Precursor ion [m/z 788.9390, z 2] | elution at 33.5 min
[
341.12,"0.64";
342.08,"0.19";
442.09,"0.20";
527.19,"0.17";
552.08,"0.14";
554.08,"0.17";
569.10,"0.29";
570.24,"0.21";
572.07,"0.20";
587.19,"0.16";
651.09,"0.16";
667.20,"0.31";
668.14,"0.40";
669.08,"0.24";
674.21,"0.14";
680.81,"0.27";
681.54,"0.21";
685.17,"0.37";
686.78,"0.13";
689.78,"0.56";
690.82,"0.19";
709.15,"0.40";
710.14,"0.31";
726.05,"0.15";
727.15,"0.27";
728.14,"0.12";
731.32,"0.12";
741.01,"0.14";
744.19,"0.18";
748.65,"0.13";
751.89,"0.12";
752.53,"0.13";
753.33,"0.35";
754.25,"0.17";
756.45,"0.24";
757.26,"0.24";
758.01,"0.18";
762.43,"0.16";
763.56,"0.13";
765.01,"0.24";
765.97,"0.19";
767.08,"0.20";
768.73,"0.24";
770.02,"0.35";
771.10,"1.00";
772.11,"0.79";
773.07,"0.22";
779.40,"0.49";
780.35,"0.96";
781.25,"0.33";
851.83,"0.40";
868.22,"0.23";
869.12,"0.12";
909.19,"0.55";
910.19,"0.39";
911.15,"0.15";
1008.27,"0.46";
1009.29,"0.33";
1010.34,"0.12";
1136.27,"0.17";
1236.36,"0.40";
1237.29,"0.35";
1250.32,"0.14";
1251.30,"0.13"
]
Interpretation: VVQNQVEAPVATPPK [99%]
Modified residues: none
Formula: C70H117N19O22
Precursor error: +0.9 ppm
Bonds covered: 8 of 14
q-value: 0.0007
Peptide ends: one end was not made by the enzyme
Order not fixed by the main ion series: E7-A8, P9-A11, P13-K15
Interpreted peaks: 341.12 y3, 442.09 y4, 709.15 y7, 909.19 y9, 1008.27 y10, 1136.27 y11, 1250.32 y12, 689.78 y13 2+, 569.10 b5, 668.14 b6, 868.22 b8, 1236.36 b12, 552.08 b5-NH3, 651.09 b6-NH3, 869.12 b8 isotope, 910.19 y9 isotope, 1009.29 y10 isotope, 1237.29 b12 isotope, 1251.30 y12 isotope

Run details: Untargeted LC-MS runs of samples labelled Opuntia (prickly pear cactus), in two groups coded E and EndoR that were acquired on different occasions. For digestion, trypsin was used. Which fragmentation method? CID. Low-resolution MS/MS; allow 0.5 m/z on fragment masses.